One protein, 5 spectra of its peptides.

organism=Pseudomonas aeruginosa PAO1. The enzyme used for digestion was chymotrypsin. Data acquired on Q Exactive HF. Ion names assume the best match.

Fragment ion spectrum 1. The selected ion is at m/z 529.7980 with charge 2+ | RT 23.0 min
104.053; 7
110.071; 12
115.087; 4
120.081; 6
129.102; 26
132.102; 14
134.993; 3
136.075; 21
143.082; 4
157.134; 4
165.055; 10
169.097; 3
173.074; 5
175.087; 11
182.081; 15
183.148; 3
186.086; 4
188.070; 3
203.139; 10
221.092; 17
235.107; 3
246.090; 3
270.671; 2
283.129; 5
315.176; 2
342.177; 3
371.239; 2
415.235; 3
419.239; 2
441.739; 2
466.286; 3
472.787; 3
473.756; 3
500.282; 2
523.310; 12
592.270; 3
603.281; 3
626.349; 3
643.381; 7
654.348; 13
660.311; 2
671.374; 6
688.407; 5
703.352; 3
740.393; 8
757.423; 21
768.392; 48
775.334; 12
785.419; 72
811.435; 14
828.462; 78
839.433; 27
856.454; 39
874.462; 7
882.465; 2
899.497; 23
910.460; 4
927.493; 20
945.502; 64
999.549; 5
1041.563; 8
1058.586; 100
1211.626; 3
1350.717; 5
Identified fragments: {"y1 +L": 132.10, "y2 +A": 203.14, "b5++": 270.67, "b6 +M": 671.37, "b7 +N": 785.42, "b8 +A": 856.45, "b9 +A": 927.49, "b4-NH3": 466.29, "b5-NH3": 523.31, "b6-NH3": 654.35, "b7-NH3": 768.39, "b8-NH3": 839.43, "b9-NH3": 910.46, "a6": 643.38, "a7": 757.42, "a8": 828.46, "a9": 899.50, "precursor": 1058.59, "imm. M": 104.05}
Putative IDs: {"RRVAGMNAAL": "confident"}

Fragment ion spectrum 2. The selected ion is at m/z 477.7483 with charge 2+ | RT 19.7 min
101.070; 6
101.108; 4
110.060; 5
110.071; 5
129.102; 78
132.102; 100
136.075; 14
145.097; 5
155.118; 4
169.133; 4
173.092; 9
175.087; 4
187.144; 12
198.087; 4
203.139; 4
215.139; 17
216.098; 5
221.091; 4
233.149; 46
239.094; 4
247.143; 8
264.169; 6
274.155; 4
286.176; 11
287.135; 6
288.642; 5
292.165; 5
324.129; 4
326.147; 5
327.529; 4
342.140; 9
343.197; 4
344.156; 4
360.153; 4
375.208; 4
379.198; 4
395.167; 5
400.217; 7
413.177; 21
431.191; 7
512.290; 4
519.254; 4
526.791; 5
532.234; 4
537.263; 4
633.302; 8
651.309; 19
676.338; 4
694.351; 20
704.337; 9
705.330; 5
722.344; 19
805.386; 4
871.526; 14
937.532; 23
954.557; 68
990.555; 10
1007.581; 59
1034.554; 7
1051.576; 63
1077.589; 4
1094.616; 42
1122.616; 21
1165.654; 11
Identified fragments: {"y1 +L": 132.10, "y2 +T": 233.15, "b2 +KY": 292.17, "b3 +S": 379.20, "b5 +GT": 537.26, "b7 +GG": 651.31, "b8 +A": 722.34, "y2-H2O": 215.14, "y3-H2O": 286.18, "y4-H2O": 343.20, "y5-H2O": 400.22, "b2-H2O": 274.16, "b5-H2O": 519.25, "b6-H2O++": 288.64, "b7-H2O": 633.30, "b8-H2O": 704.34, "b9-H2O": 805.39, "a1": 101.11, "a2": 264.17, "a8": 694.35, "int(GTG-H2O)": 198.09, "int(GTG)": 216.10, "int(TGGA)": 287.14, "imm. Y": 136.08}
Putative IDs: {"KYSGTGGATL": "confident"}

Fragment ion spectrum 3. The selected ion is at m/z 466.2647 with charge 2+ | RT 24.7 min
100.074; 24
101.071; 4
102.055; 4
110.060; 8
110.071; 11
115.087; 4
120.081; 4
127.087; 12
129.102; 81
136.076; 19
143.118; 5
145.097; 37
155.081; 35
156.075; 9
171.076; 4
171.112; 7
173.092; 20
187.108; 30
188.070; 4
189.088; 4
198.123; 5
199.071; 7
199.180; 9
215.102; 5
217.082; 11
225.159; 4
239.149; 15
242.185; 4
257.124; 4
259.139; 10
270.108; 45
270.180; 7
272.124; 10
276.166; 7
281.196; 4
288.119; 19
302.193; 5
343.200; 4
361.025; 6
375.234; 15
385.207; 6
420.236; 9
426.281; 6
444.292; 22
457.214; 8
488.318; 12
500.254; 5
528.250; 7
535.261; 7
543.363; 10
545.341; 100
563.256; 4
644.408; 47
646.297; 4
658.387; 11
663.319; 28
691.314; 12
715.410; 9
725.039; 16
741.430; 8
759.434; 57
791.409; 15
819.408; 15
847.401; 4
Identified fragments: {"y2 +RT": 276.17, "y3 +V": 375.23, "y4 +I": 488.32, "y5 +G": 545.34, "y6 +V": 644.41, "y7 +D": 759.43, "b2 +AT": 173.09, "b3 +D": 288.12, "y1-H2O": 102.06, "y2-NH3": 259.14, "y7-H2O": 741.43, "b2-H2O": 155.08, "b3-H2O": 270.11, "a2": 145.10, "int(GI-CO)": 143.12, "int(GI)": 171.11, "int(DV-CO)": 187.11, "int(TD-CO)": 189.09, "int(TD-H2O)": 199.07, "int(DV)": 215.10, "int(TD)": 217.08, "int(VGI)": 270.18, "int(DVG)": 272.12, "int(DVGI)": 385.21, "int(GIVR)": 426.28}
Putative IDs: {"ATDVGIVRT": "confident"}

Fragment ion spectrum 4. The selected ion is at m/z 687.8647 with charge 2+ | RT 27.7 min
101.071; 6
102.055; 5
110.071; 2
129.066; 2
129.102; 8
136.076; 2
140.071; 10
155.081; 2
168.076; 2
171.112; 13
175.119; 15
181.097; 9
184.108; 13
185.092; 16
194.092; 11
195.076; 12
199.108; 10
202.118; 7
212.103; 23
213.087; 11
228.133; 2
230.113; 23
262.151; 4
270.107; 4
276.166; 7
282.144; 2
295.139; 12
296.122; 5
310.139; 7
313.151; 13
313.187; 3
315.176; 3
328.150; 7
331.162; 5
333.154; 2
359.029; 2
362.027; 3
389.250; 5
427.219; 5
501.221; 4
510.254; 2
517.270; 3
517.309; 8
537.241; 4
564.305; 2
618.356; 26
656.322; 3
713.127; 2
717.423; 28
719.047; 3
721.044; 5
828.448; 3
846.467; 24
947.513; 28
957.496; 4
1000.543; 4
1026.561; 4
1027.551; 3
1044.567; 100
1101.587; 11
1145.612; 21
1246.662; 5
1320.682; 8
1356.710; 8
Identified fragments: {"y1 +R": 175.12, "y2 +T": 276.17, "y3 +I": 389.25, "y4 +Q": 517.31, "y5 +T": 618.36, "y6 +V": 717.42, "y7 +E": 846.47, "y8 +T": 947.51, "y9 +P": 1044.57, "y10 +T": 1145.61, "y11 +T": 1246.66, "b2 +QT": 230.11, "b3 +T": 331.16, "y7-H2O": 828.45, "y9-H2O": 1026.56, "y10-H2O++": 564.31, "b2-H2O": 212.10, "b2-NH3": 213.09, "b3-H2O": 313.15, "a1": 101.07, "a2": 202.12, "int(TP-CO)": 171.11, "int(TP-H2O)": 181.10, "int(TP)": 199.11, "int(PTE-H2O)": 310.14, "int(PTE)": 328.15, "int(PTEV)": 427.22, "int(PTEVTQ)": 656.32, "imm. E": 102.06}
Putative IDs: {"QTTPTEVTQITR": "confident"}

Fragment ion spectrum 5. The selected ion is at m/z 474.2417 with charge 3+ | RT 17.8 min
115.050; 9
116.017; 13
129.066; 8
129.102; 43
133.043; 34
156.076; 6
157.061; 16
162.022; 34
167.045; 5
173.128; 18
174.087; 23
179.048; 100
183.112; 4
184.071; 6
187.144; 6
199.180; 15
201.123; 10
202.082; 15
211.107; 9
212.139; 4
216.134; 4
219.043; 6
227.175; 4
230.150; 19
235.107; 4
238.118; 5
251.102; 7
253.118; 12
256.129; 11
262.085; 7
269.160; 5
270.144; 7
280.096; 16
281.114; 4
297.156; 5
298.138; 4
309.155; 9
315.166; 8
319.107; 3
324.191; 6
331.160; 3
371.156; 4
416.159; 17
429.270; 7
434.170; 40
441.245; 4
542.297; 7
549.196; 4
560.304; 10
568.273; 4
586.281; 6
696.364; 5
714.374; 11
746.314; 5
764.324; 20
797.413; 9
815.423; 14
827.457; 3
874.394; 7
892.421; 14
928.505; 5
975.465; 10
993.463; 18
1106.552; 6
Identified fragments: {"y1 +C(cam)": 179.05, "y2 +T": 280.10, "y4 +PG": 434.17, "y5 +D": 549.20, "y7 +SK": 764.32, "y8 +K": 892.42, "y9 +T": 993.46, "y10 +I": 1106.55, "b2 +NS": 202.08, "b3 +L": 315.17, "y2-H2O": 262.09, "y3-H2O": 319.11, "y4-H2O": 416.16, "y7-H2O": 746.31, "b2-H2O": 184.07, "b3-H2O": 297.16, "b3-NH3": 298.14, "a2": 174.09, "int(SL-CO)": 173.13, "int(SL-H2O)": 183.11, "int(LI-CO)": 199.18, "int(SL)": 201.12, "int(TK-H2O)": 212.14, "int(KS)": 216.13, "int(LI)": 227.18, "int(TK)": 230.15, "int(PGT-H2O)": 238.12, "int(PGT)": 256.13, "int(SKD)": 331.16, "int(DPGT)": 371.16, "imm. C(cam)": 133.04}
Putative IDs: {"NSLITKSKDPGTC(cam)": "confident"}

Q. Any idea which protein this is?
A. Putative 2C-like protein phosphatase (PA4673.14, C6JW52).

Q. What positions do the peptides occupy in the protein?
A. RRVAGMNAAL (28-37), ATDVGIVRT (38-46), KYSGTGGATL (123-132), QTTPTEVTQITR (155-166), NSLITKSKDPGTC (228-240).

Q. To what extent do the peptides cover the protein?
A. Covered: 54 of 365 residues = 15%.